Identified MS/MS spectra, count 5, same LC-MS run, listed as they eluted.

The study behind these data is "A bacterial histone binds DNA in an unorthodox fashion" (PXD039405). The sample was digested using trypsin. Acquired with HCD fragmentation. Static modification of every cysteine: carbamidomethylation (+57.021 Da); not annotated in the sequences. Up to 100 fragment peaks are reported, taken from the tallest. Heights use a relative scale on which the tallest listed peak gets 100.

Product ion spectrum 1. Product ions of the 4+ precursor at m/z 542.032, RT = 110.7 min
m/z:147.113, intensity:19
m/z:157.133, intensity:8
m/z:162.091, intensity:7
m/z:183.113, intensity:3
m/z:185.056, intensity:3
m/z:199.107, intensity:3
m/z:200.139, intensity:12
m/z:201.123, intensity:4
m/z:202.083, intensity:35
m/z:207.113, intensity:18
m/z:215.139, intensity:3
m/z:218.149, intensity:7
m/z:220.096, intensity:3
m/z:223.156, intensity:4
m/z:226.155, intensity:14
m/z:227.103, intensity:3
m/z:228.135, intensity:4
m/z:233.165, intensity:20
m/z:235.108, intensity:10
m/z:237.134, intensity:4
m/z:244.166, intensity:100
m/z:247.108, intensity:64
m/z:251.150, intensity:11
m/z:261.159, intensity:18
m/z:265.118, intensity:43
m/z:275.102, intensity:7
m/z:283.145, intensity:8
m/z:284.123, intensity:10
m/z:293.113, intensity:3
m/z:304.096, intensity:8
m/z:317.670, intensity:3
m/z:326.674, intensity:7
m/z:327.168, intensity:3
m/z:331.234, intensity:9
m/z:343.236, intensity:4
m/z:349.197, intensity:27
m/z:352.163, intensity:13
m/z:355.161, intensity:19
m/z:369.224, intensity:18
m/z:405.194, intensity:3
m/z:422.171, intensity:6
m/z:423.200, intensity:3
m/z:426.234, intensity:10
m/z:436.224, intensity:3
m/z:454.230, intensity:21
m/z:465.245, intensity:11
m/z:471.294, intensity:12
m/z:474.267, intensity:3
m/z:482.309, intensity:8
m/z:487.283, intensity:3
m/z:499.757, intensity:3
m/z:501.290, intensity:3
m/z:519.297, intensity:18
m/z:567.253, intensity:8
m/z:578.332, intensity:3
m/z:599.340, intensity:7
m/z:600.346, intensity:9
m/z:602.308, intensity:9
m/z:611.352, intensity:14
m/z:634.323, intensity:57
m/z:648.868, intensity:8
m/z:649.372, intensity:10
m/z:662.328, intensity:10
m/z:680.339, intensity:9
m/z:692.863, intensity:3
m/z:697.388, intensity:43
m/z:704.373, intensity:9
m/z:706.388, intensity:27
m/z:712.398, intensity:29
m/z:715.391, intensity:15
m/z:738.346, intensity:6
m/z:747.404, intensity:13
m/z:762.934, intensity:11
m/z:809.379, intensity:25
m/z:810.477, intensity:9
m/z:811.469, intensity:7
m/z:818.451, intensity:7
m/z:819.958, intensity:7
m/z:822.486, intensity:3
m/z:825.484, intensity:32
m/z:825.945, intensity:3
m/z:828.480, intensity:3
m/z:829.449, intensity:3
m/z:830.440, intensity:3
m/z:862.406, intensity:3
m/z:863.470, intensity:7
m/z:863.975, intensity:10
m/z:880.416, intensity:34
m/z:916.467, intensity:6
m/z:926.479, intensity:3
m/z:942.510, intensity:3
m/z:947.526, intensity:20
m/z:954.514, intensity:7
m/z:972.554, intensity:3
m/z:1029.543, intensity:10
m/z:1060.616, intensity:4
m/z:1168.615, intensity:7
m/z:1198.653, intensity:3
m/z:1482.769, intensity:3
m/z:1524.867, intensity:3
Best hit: EYFSNIDVHIHLPEGAVPK
Est. probability: 99%
Peak annotations: y(1) at 147.113, y(2) at 244.166, y(3) at 343.236, y(5) at 471.294, y(6) at 600.346, y(7) at 697.388, y(7)^2 at 349.197, y(8) at 810.477, y(9) at 947.526, y(9)^2 at 474.267, y(10) at 1060.616, y(11)^2 at 599.340, y(12)^2 at 648.868, y(13)^2 at 706.388, y(14) at 1524.867, y(14)^2 at 762.934, y(15)^2 at 819.958, y(16)^2 at 863.470, b(2) at 293.113, y(2)-H2O at 226.155, b(2)-H2O at 275.102, b(3)-H2O at 422.171, a(2) at 265.118, int(GAV) at 228.135, int(PEG) at 284.123, int(DVH) at 352.163, int(PEGA) at 355.161, int(PEGAV) at 454.230, int(IDVH) at 465.245, int(HIHL) at 501.290, y(12)^2 isotope at 649.372, y(16)^2 isotope at 863.975

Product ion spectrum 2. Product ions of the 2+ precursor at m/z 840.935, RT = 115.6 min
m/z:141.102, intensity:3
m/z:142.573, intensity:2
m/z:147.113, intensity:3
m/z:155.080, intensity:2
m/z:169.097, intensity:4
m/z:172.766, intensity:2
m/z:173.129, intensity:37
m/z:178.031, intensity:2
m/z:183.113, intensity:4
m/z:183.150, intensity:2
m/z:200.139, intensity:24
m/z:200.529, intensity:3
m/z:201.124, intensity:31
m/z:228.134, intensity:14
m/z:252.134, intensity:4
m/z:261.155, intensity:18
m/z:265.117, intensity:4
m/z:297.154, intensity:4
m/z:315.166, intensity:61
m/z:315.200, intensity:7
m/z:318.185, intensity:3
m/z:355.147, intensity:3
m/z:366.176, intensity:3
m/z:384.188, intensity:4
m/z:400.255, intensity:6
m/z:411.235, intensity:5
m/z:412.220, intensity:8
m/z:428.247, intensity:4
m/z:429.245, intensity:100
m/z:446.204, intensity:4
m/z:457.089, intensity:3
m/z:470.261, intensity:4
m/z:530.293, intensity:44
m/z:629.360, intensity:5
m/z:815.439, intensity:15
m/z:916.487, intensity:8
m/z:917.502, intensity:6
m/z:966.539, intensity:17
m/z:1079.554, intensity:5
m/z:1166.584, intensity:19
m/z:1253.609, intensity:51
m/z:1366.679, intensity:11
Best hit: SLNISSYTWVTPANK
Est. probability: 99%
Peak annotations: y(1) at 147.113, y(2) at 261.155, y(4) at 429.245, y(5) at 530.293, y(6) at 629.360, y(7) at 815.439, y(8) at 916.487, y(9) at 1079.554, y(10) at 1166.584, y(11) at 1253.609, b(2) at 201.124, b(3) at 315.166, b(4) at 428.247, y(4)-H2O at 411.235, y(4)-NH3 at 412.220, b(2)-H2O at 183.113, b(3)-H2O at 297.154, a(2) at 173.129, a(4) at 400.255, int(PA-CO) at 141.102, int(PA) at 169.097, int(LN-CO) at 200.139, int(LN) at 228.134, int(YT) at 265.117, int(TPAN) at 384.188

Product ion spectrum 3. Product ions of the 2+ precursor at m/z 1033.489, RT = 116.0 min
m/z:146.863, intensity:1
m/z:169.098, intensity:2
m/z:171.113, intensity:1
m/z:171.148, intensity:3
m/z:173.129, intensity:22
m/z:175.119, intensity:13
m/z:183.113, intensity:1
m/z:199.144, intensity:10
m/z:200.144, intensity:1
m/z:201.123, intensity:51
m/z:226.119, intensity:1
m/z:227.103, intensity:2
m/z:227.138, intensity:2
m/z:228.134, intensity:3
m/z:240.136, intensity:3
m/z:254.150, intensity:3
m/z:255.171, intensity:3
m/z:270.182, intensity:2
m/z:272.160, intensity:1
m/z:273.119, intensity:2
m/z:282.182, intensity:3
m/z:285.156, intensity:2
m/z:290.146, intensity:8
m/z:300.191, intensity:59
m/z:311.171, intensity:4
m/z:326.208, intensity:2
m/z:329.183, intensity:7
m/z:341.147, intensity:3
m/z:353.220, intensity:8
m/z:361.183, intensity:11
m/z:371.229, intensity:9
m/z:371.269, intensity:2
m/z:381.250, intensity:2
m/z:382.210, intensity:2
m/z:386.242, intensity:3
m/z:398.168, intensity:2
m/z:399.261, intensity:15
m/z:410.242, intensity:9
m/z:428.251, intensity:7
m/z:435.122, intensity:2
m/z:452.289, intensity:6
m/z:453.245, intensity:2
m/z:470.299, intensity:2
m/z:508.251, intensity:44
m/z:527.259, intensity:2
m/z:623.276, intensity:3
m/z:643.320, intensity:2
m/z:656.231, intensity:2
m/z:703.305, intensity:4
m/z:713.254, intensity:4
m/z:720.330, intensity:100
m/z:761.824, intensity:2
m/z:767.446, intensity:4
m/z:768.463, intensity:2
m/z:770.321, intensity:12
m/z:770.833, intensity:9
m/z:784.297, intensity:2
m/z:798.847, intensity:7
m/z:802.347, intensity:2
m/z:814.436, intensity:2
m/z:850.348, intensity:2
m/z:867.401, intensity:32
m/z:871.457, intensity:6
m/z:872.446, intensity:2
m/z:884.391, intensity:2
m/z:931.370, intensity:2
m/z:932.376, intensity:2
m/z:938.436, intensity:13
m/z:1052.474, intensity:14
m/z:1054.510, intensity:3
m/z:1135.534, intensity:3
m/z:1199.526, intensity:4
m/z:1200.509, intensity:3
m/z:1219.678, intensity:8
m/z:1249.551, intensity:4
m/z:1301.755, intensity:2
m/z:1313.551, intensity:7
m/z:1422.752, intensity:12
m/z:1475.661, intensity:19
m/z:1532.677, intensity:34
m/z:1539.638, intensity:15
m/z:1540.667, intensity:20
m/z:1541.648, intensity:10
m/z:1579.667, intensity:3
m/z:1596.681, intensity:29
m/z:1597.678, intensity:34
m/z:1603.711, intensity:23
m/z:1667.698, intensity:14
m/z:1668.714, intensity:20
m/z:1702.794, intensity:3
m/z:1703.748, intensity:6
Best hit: TVVVAGPENM(+15.99)NAFPDFADR
Est. probability: 99%
Peak annotations: y(1) at 175.119, y(2) at 290.146, y(3) at 361.183, y(4) at 508.251, y(5) at 623.276, y(6) at 720.330, y(7) at 867.401, y(8) at 938.436, y(9) at 1052.474, y(10) at 1199.526, y(11) at 1313.551, y(13) at 1539.638, y(13)^2 at 770.321, y(14) at 1596.681, y(14)^2 at 798.847, y(15) at 1667.698, b(2) at 201.123, b(3) at 300.191, b(4) at 399.261, b(5) at 470.299, y(2)-NH3 at 273.119, y(6)-NH3 at 703.305, y(11)-CH4SO at 1249.551, y(13)-CH4SO at 1475.661, y(13)-NH3^2 at 761.824, y(14)-CH4SO at 1532.677, y(14)-NH3 at 1579.667, y(15)-CH4SO at 1603.711, b(2)-H2O at 183.113, b(3)-H2O at 282.182, b(4)-H2O at 381.250, b(5)-H2O at 452.289, a(2) at 173.129, int(VA) at 171.113, int(VV-CO) at 171.148, int(VV) at 199.144, int(AGP) at 226.119, int(PE) at 227.103, int(VAG) at 228.134, int(VVA) at 270.182, int(PEN) at 341.147, int(GPEN) at 398.168, y(14) isotope at 1597.678, y(15) isotope at 1668.714

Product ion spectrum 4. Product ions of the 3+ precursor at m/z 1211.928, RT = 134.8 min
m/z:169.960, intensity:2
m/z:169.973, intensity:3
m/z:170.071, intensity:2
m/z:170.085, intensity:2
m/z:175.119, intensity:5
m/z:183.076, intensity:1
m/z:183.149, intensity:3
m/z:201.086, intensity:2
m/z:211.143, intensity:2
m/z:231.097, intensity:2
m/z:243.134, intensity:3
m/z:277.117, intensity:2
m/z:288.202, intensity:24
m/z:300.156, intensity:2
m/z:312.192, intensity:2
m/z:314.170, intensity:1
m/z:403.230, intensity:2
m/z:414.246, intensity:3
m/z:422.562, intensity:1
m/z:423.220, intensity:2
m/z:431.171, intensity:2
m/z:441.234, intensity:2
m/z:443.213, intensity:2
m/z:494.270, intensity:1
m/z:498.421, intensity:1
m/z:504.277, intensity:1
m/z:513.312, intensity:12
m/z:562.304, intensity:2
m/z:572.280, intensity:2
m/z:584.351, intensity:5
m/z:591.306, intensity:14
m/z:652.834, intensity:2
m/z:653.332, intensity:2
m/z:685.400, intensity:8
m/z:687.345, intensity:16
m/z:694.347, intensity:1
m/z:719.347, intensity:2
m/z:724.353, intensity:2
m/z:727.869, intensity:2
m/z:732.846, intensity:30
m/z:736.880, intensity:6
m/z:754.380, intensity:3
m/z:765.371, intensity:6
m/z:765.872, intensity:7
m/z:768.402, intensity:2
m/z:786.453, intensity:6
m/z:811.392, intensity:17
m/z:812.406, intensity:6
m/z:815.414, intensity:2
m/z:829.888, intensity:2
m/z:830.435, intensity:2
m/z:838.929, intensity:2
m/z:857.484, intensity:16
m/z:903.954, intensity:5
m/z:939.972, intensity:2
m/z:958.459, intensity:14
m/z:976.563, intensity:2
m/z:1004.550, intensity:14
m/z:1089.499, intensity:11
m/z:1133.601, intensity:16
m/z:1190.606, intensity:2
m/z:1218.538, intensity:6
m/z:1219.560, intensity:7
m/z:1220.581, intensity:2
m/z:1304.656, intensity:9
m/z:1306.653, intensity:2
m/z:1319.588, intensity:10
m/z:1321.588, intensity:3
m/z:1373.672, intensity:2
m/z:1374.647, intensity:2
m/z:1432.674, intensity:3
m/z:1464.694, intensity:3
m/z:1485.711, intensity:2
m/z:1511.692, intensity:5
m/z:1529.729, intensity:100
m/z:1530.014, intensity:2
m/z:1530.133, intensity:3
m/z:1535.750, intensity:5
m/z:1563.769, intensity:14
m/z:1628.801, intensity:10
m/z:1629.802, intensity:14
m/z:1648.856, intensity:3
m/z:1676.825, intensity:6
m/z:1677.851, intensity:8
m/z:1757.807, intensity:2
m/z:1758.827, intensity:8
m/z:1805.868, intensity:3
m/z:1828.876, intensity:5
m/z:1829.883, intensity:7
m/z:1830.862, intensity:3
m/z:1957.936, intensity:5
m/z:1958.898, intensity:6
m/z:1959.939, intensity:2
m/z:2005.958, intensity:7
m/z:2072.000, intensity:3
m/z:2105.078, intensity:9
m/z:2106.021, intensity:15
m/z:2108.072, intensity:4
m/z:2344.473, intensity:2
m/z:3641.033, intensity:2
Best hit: RGSIVATTAFEGNCVIEAEVPLTEMFGYSTDLR
Est. probability: 99%
Peak annotations: y(1) at 175.119, y(2) at 288.202, y(3) at 403.230, y(4) at 504.277, y(5) at 591.306, y(6) at 754.380, y(7) at 811.392, y(8) at 958.459, y(9) at 1089.499, y(10) at 1218.538, y(11) at 1319.588, y(12) at 1432.674, y(13) at 1529.729, y(13)^2 at 765.371, y(14) at 1628.801, y(16) at 1828.876, y(17) at 1957.936, b(4) at 414.246, b(5) at 513.312, b(6) at 584.351, b(7) at 685.400, b(8) at 786.453, b(9) at 857.484, b(10) at 1004.550, b(11) at 1133.601, b(12) at 1190.606, b(13) at 1304.656, b(13)^2 at 652.834, b(14) at 1464.694, b(14)^2 at 732.846, b(15) at 1563.769, b(16) at 1676.825, b(16)^2 at 838.929, b(17) at 1805.868, b(19) at 2005.958, y(13)-H2O at 1511.692, b(10)-NH3^2 at 494.270, a(10) at 976.563, a(16) at 1648.856, int(EA-H2O) at 183.076, int(PL-CO) at 183.149, int(EA) at 201.086, int(PL) at 211.143, int(TE) at 231.097, int(IE) at 243.134, int(FE) at 277.117, int(AEV) at 300.156, int(PLT) at 312.192, int(IEA) at 314.170, int(GNCV) at 431.171, int(PLTE) at 441.234, int(IEAE) at 443.213, int(PLTEMF) at 719.347, b(13)^2 isotope at 653.332, y(13)^2 isotope at 765.872, y(14) isotope at 1629.802, y(16) isotope at 1829.883

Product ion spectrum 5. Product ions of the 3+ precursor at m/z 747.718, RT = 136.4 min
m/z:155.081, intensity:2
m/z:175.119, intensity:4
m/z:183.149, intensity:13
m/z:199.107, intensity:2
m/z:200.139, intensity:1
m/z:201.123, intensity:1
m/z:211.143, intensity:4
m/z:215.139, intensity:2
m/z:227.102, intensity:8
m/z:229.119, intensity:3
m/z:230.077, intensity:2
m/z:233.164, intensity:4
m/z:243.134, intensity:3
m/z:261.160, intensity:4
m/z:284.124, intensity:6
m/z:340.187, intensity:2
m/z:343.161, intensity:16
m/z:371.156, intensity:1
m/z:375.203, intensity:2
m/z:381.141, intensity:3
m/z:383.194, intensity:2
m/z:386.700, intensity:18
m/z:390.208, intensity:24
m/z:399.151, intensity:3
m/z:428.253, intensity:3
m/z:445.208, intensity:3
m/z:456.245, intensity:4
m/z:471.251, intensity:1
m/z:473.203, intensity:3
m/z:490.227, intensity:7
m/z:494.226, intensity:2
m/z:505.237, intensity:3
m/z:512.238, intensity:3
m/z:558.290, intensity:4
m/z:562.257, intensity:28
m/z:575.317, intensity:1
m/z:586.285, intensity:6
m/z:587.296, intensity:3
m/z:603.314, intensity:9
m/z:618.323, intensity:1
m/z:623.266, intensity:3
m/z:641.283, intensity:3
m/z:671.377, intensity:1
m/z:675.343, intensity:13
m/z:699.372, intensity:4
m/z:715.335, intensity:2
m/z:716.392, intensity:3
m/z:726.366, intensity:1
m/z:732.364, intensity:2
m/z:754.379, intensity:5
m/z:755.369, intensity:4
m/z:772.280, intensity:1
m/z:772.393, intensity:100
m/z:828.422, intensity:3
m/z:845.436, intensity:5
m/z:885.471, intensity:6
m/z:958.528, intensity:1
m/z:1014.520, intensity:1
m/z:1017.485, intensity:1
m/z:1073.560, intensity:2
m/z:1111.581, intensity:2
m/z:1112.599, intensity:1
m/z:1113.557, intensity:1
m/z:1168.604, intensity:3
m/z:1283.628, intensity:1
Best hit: IDNLFIELDGPEIPIGDGSAR
Est. probability: 99%
Peak annotations: y(1) at 175.119, y(4) at 390.208, y(5) at 505.237, y(6) at 562.257, y(7) at 675.343, y(8) at 772.393, y(8)^2 at 386.700, y(9) at 885.471, y(10) at 1014.520, y(11) at 1111.581, y(12) at 1168.604, y(13) at 1283.628, b(2) at 229.119, b(3) at 343.161, b(4) at 456.245, b(5) at 603.314, b(6) at 716.392, b(7) at 845.436, b(8) at 958.528, b(9) at 1073.560, y(8)-H2O at 754.379, y(8)-NH3 at 755.369, b(5)-NH3 at 586.285, b(6)-NH3 at 699.372, b(7)-NH3 at 828.422, b(10)-NH3 at 1113.557, a(2) at 201.123, a(4) at 428.253, a(5) at 575.317, int(GP) at 155.081, int(IP-CO) at 183.149, int(PE-CO) at 199.107, int(IP) at 211.143, int(IE-CO) at 215.139, int(PE) at 227.102, int(DN) at 230.077, int(LF-CO) at 233.164, int(IE) at 243.134, int(LF) at 261.160, int(GPE) at 284.124, int(PEI) at 340.187, int(NLF) at 375.203, int(LDGP) at 383.194, int(DGPE) at 399.151, int(DNLF) at 490.227